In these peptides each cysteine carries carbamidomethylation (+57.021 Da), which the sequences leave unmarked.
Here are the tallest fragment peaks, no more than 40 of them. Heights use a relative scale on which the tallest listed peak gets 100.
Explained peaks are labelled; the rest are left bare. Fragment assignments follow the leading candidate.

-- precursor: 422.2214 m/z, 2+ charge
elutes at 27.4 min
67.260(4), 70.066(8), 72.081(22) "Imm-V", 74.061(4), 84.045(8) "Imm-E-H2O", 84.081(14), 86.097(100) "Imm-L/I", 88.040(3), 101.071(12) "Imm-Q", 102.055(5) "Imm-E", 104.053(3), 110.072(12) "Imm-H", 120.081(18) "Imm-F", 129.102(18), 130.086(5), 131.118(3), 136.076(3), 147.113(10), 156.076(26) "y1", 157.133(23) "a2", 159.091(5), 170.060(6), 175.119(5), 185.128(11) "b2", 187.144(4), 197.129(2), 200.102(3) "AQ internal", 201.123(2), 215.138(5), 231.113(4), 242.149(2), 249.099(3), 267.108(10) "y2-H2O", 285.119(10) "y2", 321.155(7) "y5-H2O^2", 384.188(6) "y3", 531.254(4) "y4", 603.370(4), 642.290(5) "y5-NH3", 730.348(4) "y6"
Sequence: LAQFVEH (99%)
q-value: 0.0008
From protein: Glycoprotein (TGGT1_214790, A0A125YXQ6)

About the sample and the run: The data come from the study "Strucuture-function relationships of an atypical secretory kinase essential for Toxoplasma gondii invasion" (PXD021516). Source species: Toxoplasma gondii GT1. Digestion enzyme: trypsin. Spectrometer: Q Exactive Plus.